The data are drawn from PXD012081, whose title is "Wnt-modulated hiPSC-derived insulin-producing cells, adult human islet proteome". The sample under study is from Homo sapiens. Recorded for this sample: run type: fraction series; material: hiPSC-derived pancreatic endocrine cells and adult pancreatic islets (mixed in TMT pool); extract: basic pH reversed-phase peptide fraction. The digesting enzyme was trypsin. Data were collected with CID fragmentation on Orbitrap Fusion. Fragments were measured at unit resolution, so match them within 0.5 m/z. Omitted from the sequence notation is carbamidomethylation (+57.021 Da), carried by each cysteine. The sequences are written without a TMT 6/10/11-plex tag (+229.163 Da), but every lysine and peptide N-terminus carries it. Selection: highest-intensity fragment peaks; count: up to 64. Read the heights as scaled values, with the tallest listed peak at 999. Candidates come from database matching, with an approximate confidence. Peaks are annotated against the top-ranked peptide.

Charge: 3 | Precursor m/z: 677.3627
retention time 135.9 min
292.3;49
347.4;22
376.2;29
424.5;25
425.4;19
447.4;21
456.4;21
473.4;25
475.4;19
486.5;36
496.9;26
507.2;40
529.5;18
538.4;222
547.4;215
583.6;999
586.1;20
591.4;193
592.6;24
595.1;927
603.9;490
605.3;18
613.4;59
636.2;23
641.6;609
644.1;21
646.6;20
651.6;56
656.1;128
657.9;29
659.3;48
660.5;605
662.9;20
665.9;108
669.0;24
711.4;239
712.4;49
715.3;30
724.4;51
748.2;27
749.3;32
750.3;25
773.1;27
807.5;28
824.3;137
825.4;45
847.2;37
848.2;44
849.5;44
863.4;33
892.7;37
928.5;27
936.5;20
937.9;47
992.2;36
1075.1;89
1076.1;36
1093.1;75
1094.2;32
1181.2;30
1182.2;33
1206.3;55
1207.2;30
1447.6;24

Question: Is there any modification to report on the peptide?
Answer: The answer is no.

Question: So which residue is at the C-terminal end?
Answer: Arginine (R)

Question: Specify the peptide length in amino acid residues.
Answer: It contains 15 residues.

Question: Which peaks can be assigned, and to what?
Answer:
- y6, 711.4
- y7, 824.3
- b5, 863.4
- b6, 992.2
- b7²⁺, 547.4
- b8²⁺, 603.9
- b9²⁺, 660.5
- b10, 1447.6
- b10²⁺, 724.4
- b14²⁺, 928.5
- b7-H2O²⁺, 538.4
- b8-H2O²⁺, 595.1
- a3, 591.4
- y6 M+1, 712.4
- y7 M+1, 825.4

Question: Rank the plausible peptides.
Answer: QFNDEETLLQPPLTR
Est. probability: 99%

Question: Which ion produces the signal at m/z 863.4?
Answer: Identity of m/z 863.4: b5 - the first 5 residues (QFNDE), charge 1+.